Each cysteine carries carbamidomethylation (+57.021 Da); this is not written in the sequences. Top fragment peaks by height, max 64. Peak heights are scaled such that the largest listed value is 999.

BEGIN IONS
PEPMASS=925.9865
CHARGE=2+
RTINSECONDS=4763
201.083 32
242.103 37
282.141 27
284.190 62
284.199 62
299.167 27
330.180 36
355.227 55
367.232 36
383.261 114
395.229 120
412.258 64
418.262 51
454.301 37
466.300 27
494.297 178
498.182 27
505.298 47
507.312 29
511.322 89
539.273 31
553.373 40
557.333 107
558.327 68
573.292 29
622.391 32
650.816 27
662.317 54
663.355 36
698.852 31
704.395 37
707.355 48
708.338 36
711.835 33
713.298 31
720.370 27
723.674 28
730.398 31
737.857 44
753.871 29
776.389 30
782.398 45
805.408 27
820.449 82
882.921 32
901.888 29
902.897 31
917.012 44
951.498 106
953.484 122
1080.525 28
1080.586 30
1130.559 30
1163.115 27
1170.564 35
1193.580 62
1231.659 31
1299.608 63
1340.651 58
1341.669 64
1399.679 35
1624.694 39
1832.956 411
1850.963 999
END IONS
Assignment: QLGIVFNQMISDSAVTK
Chance of being right: 0.50
Not ruled out: QLGLVFNQMISDSAVTK (confidence 0.50)
Fragment matches for the first candidate: b3-NH3 = 282.141; int. LGI = 284.199; b3 = 299.167; b4-NH3 = 395.229; b4 = 412.258; y4 = 418.262; b5-NH3 = 494.297; y5 = 505.298; b5 = 511.322; y12-NH3++ = 662.317; y7 = 707.355; y13++ = 720.370; y15++ = 805.408; y8 = 820.449; y9 = 951.498; y11 = 1193.580; b11 = 1231.659; y12 = 1340.651; precursor = 1850.963

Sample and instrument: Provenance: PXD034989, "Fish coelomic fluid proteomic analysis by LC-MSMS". Digestion protease: trypsin. MS/MS acquired on timsTOF Pro.